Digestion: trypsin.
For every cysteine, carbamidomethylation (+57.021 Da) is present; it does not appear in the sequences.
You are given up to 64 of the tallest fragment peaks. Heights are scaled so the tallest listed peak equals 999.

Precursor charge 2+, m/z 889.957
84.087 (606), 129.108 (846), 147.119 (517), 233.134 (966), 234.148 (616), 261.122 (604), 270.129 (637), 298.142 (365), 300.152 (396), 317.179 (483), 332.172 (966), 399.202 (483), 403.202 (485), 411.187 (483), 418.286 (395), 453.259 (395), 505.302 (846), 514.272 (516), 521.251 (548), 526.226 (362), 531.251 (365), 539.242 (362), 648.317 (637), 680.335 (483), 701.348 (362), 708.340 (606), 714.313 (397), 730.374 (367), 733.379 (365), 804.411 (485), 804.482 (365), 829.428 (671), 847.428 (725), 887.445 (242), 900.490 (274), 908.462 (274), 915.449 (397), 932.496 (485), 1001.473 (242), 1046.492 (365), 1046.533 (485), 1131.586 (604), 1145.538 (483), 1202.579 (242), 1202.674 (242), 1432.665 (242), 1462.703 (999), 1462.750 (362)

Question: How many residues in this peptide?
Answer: 17 amino acid residues.

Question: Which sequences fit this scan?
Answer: KSTPYAAQQAVESALSK [confident]

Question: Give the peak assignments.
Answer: y2 = 234.148; y5 = 505.302; y9 = 932.496; y11 = 1131.586; y12 = 1202.674; y14 = 1462.750; b3 = 317.179; b6 = 648.317; b8 = 847.428; b10 = 1046.533; b14 = 1432.665; y9-NH3 = 915.449; b3-NH3 = 300.152; b7-H2O = 701.348; b8-H2O = 829.428; b14-NH3++ = 708.340; internal-AAQQ = 399.202; internal-PYAA = 403.202; internal-PYAAQ = 531.251

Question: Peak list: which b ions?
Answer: b3, b6, b8, b10 and b14.